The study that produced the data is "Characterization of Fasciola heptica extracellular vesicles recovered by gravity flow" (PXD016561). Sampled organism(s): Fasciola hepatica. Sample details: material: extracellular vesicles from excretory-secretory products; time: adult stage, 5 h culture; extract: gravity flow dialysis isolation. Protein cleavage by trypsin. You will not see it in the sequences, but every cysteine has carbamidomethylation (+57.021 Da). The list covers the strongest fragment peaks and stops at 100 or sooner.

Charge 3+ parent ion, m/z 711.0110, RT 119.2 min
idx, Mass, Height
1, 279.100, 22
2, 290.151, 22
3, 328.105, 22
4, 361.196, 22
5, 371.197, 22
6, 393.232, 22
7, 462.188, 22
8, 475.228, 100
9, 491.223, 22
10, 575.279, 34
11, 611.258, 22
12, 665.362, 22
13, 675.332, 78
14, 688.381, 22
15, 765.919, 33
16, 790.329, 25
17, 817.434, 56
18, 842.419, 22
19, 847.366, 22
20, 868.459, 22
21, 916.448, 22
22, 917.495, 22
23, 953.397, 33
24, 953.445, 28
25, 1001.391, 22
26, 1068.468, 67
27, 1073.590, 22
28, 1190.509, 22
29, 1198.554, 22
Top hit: NSM(ox)LIIEVFDYDSLGQDR
Reliability: good, 90%
PTMs: oxidation on M3 | Formula: C92H143N23O33S | Precursor error: +8.1 ppm | Matched intensity: 45% | Backbone bonds with an ion: 8 of 17 | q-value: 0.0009 | Measured neutral mass: 2130.011 Da | Order not fixed by the main ion series: N1-I5, V8-F9, Y11-D12, S13-L14, G15-Q16, D17-R18
Peaks accounted for: y2 (290.15), y4 (475.23), y6 (675.33), y8 (953.45), y9 (1068.47), b5 (575.28), b6 (688.38), b7 (817.43)